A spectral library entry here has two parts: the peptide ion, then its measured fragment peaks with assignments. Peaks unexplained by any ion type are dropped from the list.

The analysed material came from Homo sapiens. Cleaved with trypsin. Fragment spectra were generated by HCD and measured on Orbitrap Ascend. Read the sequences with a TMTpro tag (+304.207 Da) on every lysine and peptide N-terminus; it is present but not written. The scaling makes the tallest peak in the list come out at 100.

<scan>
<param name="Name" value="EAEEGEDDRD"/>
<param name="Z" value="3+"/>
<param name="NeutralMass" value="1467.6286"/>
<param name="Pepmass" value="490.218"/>
<peakList>
  <peak mz="159.076" intensity="12" ann="EG-CO internal"/>
  <peak mz="169.061" intensity="12" ann="EG-H2O internal"/>
  <peak mz="187.071" intensity="10" ann="EG internal"/>
  <peak mz="201.087" intensity="8" ann="AE internal"/>
  <peak mz="273.120" intensity="7" ann="y2-NH3+"/>
  <peak mz="290.146" intensity="38" ann="y2+"/>
  <peak mz="305.216" intensity="12" ann="cleaved tag"/>
  <peak mz="387.162" intensity="7" ann="y3-H2O+"/>
  <peak mz="405.172" intensity="57" ann="y3+"/>
  <peak mz="406.259" intensity="6" ann="a1+"/>
  <peak mz="434.257" intensity="83" ann="b1+"/>
  <peak mz="477.300" intensity="12" ann="a2+"/>
  <peak mz="487.283" intensity="12" ann="b2-H2O+"/>
  <peak mz="505.294" intensity="100" ann="b2+"/>
  <peak mz="520.199" intensity="73" ann="y4+"/>
  <peak mz="606.343" intensity="14" ann="a3+"/>
  <peak mz="631.230" intensity="7" ann="y5-H2O+"/>
  <peak mz="634.336" intensity="95" ann="b3+"/>
  <peak mz="649.243" intensity="16" ann="y5+"/>
  <peak mz="688.254" intensity="7" ann="y6-H2O+"/>
  <peak mz="706.262" intensity="75" ann="y6+"/>
  <peak mz="763.383" intensity="14" ann="b4+"/>
  <peak mz="817.298" intensity="21" ann="y7-H2O+"/>
  <peak mz="820.403" intensity="13" ann="b5+"/>
  <peak mz="835.305" intensity="32" ann="y7+"/>
</peakList>
</scan>
Conf.: 0.99